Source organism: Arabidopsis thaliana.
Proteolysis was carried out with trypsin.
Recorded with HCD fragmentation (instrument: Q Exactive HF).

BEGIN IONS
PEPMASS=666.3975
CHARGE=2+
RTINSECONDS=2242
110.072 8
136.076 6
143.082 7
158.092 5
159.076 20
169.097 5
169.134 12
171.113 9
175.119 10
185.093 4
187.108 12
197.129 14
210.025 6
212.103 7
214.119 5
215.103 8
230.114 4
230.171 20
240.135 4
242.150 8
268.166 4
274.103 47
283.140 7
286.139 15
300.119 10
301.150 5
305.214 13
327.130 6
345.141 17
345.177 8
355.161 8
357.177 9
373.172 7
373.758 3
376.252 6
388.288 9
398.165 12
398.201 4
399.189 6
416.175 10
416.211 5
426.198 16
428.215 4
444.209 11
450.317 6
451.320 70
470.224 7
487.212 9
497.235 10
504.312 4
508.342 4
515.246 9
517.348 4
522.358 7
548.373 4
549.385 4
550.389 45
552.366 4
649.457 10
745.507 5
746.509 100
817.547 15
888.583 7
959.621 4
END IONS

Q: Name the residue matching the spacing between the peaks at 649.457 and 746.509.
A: The observed gap, 97.052, agrees with the residue mass of proline (P), 97.053.

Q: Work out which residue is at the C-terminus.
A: K (lysine).

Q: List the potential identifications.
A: SADVAAAPVVK(tmtpro)
Confidence in the match: secure
Lower-ranked matches: none close

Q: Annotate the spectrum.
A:
* 746.509 = y4+
* 451.320 = y1+
* 274.103 = b3+
* 550.389 = y2+
* 159.076 = b2+
* 426.198 = b5-H2O+
* 817.547 = y5+
* 286.139 = internal ADV
* 197.129 = internal PV
* 305.214 = whole tag
* 187.108 = internal DV-CO
* 169.134 = internal PV-CO
* 444.209 = b5+
* 497.235 = b6-H2O+
* 649.457 = y3+
* 171.113 = internal VA
* 515.246 = b6+
* 357.177 = internal ADVA
* 345.177 = a4+
* 215.103 = internal DV
* 355.161 = b4-H2O+
* 242.150 = internal VAA
* 373.172 = b4+
* 143.082 = internal AA
* 888.583 = y6+
* 416.211 = a5+
* 169.097 = internal AP
* 214.119 = internal AAA
* 268.166 = internal APV
* 959.621 = y7+
* 240.135 = internal AAP

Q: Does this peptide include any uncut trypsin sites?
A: There are none.

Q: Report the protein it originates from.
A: Patellin-1 (PATL1, Q56WK6), residues 9 to 19 (shared; other genes: 2).

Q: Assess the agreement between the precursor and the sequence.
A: The expected m/z is 666.3963, making the error +1.8 ppm.

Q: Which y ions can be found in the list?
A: y1, y2, y3, y4, y5, y6 and y7.